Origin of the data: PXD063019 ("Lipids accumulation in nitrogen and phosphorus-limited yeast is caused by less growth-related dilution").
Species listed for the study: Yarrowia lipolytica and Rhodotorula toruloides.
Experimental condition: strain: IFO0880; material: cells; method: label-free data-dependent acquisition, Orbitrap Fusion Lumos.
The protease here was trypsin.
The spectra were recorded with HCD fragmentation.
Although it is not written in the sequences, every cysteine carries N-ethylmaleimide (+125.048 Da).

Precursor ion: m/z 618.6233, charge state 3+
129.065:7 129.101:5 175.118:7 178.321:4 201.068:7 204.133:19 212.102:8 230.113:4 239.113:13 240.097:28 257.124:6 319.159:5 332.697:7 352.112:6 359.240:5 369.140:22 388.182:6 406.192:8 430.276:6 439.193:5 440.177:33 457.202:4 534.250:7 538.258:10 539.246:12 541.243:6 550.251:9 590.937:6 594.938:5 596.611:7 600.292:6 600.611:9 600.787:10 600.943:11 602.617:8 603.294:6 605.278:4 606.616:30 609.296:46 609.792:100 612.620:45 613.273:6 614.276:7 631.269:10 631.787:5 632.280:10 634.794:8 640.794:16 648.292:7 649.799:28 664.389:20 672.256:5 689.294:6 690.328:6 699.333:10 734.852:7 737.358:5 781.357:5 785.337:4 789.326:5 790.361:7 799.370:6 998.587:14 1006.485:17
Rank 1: no confident match
Neutral mass: 1852.848 Da